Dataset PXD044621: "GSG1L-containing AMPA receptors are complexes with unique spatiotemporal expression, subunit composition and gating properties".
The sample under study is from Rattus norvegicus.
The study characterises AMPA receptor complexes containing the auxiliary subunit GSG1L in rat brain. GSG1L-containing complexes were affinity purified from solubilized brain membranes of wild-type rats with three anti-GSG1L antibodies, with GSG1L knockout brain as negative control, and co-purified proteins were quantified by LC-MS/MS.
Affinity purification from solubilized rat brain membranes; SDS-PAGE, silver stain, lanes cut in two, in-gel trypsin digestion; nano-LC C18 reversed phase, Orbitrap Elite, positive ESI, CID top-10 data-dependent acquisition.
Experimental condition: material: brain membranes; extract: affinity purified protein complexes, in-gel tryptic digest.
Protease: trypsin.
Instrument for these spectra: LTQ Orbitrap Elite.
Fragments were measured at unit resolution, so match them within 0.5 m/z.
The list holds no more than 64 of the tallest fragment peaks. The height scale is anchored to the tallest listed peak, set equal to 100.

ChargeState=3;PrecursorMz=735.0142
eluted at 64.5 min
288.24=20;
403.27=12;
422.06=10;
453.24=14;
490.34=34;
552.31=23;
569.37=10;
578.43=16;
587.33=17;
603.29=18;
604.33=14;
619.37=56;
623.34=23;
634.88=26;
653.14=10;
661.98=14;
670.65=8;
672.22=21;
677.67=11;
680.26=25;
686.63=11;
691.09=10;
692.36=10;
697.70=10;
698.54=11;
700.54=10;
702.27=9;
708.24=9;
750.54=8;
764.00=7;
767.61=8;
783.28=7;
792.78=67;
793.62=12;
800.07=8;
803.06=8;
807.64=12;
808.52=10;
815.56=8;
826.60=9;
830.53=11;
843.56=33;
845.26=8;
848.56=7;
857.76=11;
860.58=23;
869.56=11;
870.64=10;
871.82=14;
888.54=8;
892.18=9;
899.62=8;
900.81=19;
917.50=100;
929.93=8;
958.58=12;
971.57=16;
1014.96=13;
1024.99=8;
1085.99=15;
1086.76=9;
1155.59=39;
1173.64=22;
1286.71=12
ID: [+27.9949]-HSAEVAGYQDSIGQLESDLR
Chance of being right: 65%
Not ruled out: HS[+27.9949]AEVAGYQDSIGQLESDLR, 15%
The peaks do not settle the modification site.
Measured neutral mass: 2202.021 Da
Fragment annotation (top candidate): 288.24 = y2, 403.27 = y3, 453.24 = b4, 490.34 = y4, 552.31 = b5, 578.43 = b11-18^2, 587.33 = b11^2, 619.37 = y5, 623.34 = b6, 634.88 = b12-18^2, 792.78 = b15^2, 815.56 = a8, 826.60 = y15^2, 843.56 = b8, 848.56 = b16-18^2, 857.76 = b16^2, 860.58 = y7, 892.18 = b17-18^2, 917.50 = y8, 958.58 = b18^2, 971.57 = b9, 1014.96 = b19^2, 1155.59 = b11-18, 1173.64 = b11, 1286.71 = b12